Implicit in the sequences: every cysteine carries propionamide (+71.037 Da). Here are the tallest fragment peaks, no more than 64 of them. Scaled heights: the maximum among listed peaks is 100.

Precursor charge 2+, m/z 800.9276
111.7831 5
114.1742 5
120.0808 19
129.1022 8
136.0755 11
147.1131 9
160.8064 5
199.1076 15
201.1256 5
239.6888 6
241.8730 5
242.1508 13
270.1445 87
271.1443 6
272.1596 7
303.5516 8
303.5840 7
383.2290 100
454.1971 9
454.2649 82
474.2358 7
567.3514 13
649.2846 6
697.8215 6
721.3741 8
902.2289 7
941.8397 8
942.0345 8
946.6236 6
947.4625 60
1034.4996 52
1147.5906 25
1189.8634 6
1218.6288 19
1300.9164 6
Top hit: [+27.9949]-LGALALSPEGSTSLEK (confidence 90%)
PTMs: formylation on the N-terminus | Formula: C69H117N17O26 | Calculated mass: 1599.8356 Da | Mass error: +3.2 ppm | Explained intensity: 78% | Cleavages seen: 8 of 15 | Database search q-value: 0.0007 | Protein match: Cadherin-16 (CDH16, Q5E9G7) | Location: 186-201 | Taxon: Bos taurus | Observed mass: 1599.841 Da | Order taken from the database: L1-G2, P8-E9, G10-E15
Fragment assignments:
129.10  y(1)-H2O
147.11  y(1)
199.11  b(2)
242.15  a(3)
270.14  b(3)
272.16  internal ALS
383.23  b(4)
454.26  b(5)
474.24  y(9)++
567.35  b(6)
721.37  y(7)
947.46  y(9)
1034.50  y(10)
1147.59  y(11)
1218.63  y(12)

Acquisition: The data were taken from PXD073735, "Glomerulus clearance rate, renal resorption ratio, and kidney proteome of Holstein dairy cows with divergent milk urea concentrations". Biological source: Bos taurus. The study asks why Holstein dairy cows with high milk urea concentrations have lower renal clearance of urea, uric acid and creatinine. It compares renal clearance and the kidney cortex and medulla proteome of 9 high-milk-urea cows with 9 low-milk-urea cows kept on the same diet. Recorded for this sample: strain: German Holstein; material: kidney cortex and medulla; medium: total mixed ration, 15% crude protein. Digestion protease: trypsin. Instrument | Q Exactive HF.